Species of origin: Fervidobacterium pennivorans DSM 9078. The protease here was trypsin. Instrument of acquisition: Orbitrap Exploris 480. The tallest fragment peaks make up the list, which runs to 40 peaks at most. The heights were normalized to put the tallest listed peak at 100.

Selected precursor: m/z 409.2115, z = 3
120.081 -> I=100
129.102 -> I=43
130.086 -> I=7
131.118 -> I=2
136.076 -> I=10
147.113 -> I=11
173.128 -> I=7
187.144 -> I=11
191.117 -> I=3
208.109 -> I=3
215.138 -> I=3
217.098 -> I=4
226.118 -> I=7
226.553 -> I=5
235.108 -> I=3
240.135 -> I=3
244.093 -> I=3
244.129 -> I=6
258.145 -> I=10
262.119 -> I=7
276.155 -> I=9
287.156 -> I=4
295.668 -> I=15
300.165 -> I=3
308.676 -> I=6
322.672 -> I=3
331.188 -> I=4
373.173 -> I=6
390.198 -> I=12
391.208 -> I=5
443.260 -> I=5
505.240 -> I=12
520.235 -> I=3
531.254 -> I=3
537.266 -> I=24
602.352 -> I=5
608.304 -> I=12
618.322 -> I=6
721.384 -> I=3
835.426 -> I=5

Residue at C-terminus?
Residue: lysine (K).

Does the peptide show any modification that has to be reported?
Modifications to report: none.

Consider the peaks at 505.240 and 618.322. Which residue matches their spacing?
The spacing comes out at 113.082. That corresponds to leucine or isoleucine (L/I), residue mass 113.084.

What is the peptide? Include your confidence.
  FDKNLAFNEK, probability 0.99

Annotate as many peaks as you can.
147.113 y1; 276.155 y2; 390.198 y3; 537.266 y4; 608.304 y5; 721.384 y6; 835.426 y7; 505.240 b4; 618.322 b5; 129.102 y1-H2O; 130.086 y1-NH3; 258.145 y2-H2O; 373.173 y3-NH3; 520.235 y4-NH3; 531.254 b9-H2O(2+); 235.108 a2; 244.093 internal NE; 244.129 internal DK; 262.119 internal FN; 120.081 Imm-F

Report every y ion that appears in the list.
y1, y2, y3, y4, y5, y6 and y7.

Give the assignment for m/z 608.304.
The ion at m/z 608.304 is y5, corresponding to the last 5 residues (AFNEK), charge 1+.

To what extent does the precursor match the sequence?
The deviation from the calculated m/z of 409.2119 is -1.0 ppm.